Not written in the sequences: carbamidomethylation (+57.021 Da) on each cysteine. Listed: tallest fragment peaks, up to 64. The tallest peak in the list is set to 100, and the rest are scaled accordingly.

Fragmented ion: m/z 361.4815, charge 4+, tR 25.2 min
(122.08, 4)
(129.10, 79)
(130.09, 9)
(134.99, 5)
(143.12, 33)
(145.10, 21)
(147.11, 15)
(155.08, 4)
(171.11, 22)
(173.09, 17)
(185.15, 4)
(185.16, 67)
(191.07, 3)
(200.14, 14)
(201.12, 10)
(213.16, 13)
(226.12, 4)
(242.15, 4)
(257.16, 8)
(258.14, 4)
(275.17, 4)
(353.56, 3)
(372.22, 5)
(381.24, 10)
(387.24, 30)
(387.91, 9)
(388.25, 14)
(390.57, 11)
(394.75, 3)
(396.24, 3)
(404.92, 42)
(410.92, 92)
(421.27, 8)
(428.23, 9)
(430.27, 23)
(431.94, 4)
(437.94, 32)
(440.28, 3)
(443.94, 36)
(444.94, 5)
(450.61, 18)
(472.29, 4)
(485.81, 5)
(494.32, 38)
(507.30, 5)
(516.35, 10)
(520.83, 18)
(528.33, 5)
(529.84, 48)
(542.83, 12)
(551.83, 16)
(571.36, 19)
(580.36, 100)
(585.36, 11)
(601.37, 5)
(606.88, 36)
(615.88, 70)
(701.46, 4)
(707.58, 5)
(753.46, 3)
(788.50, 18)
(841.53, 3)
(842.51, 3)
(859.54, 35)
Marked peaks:
147.11	y1
275.17	y2
388.25	y3
516.35	y4
701.46	y6
788.50	y7
394.75	y7++
859.54	y8
430.27	y8++
494.32	y9++
529.84	y10++
353.56	y10+++
580.36	y11++
387.24	y11+++
615.88	y12++
410.92	y12+++
443.94	y13+++
213.16	b2
528.33	b11++
129.10	y1-H2O
130.09	y1-NH3
257.16	y2-H2O
258.14	y2-NH3
842.51	y8-NH3
421.27	y8-H2O++
485.81	y9-NH3++
520.83	y10-H2O++
571.36	y11-H2O++
606.88	y12-H2O++
185.16	a2
143.12	int(VA-CO)
145.10	int(AT-CO)
155.08	int(AT-H2O)
171.11	int(VA)
173.09	int(AT)
200.14	int(AK)
242.15	int(LQ)
372.22	int(ATAK)
Candidate: IVATAKASGKKLQK [0.99]
Theoretical neutral mass: 1441.8980 Da; Mass error: -0.8 ppm; Organism: Homo sapiens

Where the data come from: The biological material was derived from Homo sapiens. The enzyme used for digestion was trypsin. Precursor fragmentation: HCD.